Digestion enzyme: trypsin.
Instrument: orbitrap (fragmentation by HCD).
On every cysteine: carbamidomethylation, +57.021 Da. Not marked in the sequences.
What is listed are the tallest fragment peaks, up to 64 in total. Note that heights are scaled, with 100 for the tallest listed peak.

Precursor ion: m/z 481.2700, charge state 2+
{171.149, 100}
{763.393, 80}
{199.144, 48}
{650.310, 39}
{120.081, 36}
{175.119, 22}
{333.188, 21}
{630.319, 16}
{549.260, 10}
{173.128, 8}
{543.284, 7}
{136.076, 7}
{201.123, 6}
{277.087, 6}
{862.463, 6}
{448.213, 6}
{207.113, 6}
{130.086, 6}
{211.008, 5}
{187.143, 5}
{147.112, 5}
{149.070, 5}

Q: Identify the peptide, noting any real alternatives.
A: VVLTTDSAR
Match confidence: very high, 99%

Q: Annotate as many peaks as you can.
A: 171.149: a2+, 175.119: y1+, 199.144: b2+, 333.188: y3+, 448.213: y4+, 549.260: y5+, 650.310: y6+, 763.393: y7+, 862.463: y8+

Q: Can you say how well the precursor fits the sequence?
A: Computed m/z 481.2693, giving +1.5 ppm error.

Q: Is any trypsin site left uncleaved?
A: No, none.